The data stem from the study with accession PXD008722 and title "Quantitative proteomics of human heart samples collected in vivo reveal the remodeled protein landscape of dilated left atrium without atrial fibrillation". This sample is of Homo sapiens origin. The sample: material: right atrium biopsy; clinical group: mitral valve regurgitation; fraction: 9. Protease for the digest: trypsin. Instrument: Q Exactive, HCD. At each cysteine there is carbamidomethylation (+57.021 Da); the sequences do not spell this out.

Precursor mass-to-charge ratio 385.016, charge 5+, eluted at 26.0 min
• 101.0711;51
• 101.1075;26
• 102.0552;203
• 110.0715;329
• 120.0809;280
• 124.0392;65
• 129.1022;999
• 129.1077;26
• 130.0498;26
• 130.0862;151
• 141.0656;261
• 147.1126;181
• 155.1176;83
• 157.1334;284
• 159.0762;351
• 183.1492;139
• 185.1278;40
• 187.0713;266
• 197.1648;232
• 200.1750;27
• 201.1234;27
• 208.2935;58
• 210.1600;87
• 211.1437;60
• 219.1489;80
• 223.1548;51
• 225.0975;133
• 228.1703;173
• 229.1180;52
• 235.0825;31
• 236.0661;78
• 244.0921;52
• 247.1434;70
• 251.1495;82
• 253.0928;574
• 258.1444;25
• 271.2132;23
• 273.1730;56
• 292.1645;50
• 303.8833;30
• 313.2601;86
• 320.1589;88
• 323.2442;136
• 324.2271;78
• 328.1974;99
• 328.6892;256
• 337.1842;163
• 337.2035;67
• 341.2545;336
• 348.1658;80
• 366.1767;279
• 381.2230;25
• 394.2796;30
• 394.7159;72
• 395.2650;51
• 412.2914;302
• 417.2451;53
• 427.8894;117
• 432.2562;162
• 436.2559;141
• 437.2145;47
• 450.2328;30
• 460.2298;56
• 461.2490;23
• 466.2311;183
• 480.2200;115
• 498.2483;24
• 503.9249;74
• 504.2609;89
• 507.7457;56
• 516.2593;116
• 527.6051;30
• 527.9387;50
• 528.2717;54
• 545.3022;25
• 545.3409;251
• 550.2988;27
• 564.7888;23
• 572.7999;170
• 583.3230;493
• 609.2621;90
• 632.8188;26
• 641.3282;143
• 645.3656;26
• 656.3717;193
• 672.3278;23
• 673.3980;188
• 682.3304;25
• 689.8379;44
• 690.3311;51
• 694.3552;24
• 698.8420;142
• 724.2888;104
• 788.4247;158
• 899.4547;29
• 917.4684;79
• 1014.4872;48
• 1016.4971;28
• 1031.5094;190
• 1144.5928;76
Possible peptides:
* KVLAIDHLNEDQLREK (very strong)
PTMs: none
Chemical formula: C83H141N25O27
Bond coverage: 13 of 15
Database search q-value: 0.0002
Protein: Troponin T, cardiac muscle (TNNT2, P45379)
Location: 227-242
Order taken from the database: K1-V2, R14-E15
Interpreted peaks: 101.0711 (Imm-Q); 101.1075 (a1); 102.0552 (Imm-E); 110.0715 (Imm-H); 129.1022 (y1-H2O); 130.0862 (y1-NH3); 147.1126 (y1); 157.1334 (LA-CO internal); 185.1278 (LA internal); 200.1750 (a2); 201.1234 (ID-CO internal); 210.1600 (b2-H2O); 211.1437 (b2-NH3); 223.1548 (HL-CO internal); 225.0975 (DH-CO internal); 228.1703 (b2); 229.1180 (ID internal); 244.0921 (NE internal); 251.1495 (HL internal); 253.0928 (DH internal); 258.1444 (y2-H2O); 273.1730 (y4^2); 313.2601 (a3); 323.2442 (b3-H2O); 324.2271 (b3-NH3); 328.1974 (y5-H2O^2); 328.6892 (y5-NH3^2); 337.2035 (y5^2); 341.2545 (b3); 366.1767 (IDH internal); 394.2796 (b4-H2O); 394.7159 (y6^2); 395.2650 (b4-NH3); 412.2914 (b4); 427.8894 (y10^3); 432.2562 (y3); 437.2145 (AIDH internal); 450.2328 (y7-H2O^2); 466.2311 (y11^3); 480.2200 (DHLN internal); 503.9249 (y12^3); 504.2609 (y12^3 iso1); 507.7457 (y8-NH3^2); 516.2593 (y8^2); 527.6051 (y13^3); 527.9387 (y13^3 iso1); 528.2717 (y13^3 iso2); 545.3409 (y4); 572.7999 (y9^2); 632.8188 (y10-NH3^2); 641.3282 (y10^2); 656.3717 (y5-NH3); 673.3980 (y5); 689.8379 (y11-H2O^2); 690.3311 (y11-NH3^2); 698.8420 (y11^2); 788.4247 (y6); 899.4547 (y7-H2O); 917.4684 (y7); 1014.4872 (y8-NH3); 1031.5094 (y8); 1144.5928 (y9)